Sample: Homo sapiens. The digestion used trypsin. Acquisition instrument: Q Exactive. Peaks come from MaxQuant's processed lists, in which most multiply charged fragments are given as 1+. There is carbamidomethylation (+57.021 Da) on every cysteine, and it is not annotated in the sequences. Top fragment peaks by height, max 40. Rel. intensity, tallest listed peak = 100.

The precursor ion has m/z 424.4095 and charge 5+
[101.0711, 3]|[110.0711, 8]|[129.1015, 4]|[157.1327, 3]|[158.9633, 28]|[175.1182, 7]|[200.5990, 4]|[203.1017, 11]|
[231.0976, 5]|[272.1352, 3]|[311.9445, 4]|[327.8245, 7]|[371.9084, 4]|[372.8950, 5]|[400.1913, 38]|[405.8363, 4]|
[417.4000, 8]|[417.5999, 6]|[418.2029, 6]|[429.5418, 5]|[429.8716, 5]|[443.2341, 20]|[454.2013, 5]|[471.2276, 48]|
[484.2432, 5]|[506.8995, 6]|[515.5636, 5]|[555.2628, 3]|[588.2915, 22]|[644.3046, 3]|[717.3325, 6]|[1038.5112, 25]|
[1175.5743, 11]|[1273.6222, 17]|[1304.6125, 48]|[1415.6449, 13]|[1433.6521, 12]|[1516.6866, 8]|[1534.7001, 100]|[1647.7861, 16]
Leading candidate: RDQALTEEHARQQHNER (99%)
Chemical formula: C84H136N34O31
Calculated monoisotopic mass: 2117.0111 Da
Precursor error: +0.0 ppm
Backbone bonds with an ion: 12 of 16
Neutral mass: 2117.011 Da
Stretches of unproven order: R1-D2, R11-Q13, N15-E16
Peak identities:
- 101.0711: imm(Q)
- 110.0711: imm(H)
- 175.1182: y1
- 200.5990: b3^2
- 203.1017: int(TE-28)
- 231.0976: int(TE)
- 272.1352: b2
- 400.1913: b3
- 418.2029: y3
- 443.2341: a4
- 454.2013: b4-17
- 471.2276: b4
- 484.2432: y7^2
- 555.2628: y4
- 588.2915: y9^2
- 644.3046: y10-17^2
- 717.3325: y11^2
- 1038.5112: y8
- 1175.5743: y9
- 1304.6125: y10
- 1415.6449: y11-18
- 1433.6521: y11
- 1516.6866: y12-18
- 1534.7001: y12
- 1647.7861: y13